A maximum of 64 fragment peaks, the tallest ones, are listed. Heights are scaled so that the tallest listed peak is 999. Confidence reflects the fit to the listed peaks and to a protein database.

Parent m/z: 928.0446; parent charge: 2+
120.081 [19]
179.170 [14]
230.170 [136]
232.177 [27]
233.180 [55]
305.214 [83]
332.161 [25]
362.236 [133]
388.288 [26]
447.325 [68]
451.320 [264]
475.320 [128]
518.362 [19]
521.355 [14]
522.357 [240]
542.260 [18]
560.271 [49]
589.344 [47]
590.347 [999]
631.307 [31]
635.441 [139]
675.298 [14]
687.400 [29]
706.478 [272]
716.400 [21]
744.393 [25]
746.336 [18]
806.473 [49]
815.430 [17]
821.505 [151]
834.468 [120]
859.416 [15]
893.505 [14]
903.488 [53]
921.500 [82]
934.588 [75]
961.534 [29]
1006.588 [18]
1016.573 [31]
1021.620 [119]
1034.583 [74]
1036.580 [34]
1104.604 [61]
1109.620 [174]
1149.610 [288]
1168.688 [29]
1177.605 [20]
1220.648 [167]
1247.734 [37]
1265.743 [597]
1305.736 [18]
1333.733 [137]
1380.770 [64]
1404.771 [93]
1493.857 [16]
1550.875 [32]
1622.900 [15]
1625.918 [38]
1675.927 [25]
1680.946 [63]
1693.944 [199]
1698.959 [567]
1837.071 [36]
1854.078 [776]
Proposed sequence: (tmtpro)-GIDPFSLDALAK(tmtpro) - secure
Mods: a TMTpro tag on the N-terminus and a TMTpro tag on K12 | Molecular formula: C73[13C]14H141N15[15N]4O24 | Monoisotopic mass: 1854.0748 Da | Mass error: -0.1 ppm | Intensity explained: 65% | Bond coverage: 11 of 11 | Precursor neutral mass: 1854.075 Da
Ion assignments:
* 451.320 = y1 +K(tmtpro)
* 522.357 = y2 +A
* 635.441 = y3 +L
* 706.478 = y4 +A
* 821.505 = y5 +D
* 934.588 = y6 +L
* 1021.620 = y7 +S
* 1168.688 = y8 +F
* 1265.743 = y9 +P
* 1380.770 = y10 +D
* 1493.857 = y11 +I
* 362.236 = b1 +(tmtpro)-G
* 475.320 = b2 +I
* 590.347 = b3 +D
* 687.400 = b4 +P
* 834.468 = b5 +F
* 921.500 = b6 +S
* 1034.583 = b7 +L
* 1149.610 = b8 +D
* 1220.648 = b9 +A
* 1333.733 = b10 +L
* 1404.771 = b11 +A
* 1247.734 = y9-H2O
* 903.488 = b6-H2O
* 1016.573 = b7-H2O
* 447.325 = a2
* 806.473 = a5
* 893.505 = a6
* 1006.588 = a7
* 1305.736 = a10
* 332.161 = internal-PFS
* 560.271 = internal-PFSLD
* 631.307 = internal-PFSLDA
* 120.081 = imm F
* 305.214 = whole tag

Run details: Derived from Rattus norvegicus. The sample: material: hippocampus; time: young adult (8 weeks old at start); tmt mix: ethanol gavage and water gavage rats; fraction: 9. Digestion was done with trypsin. Run on Q Exactive HF.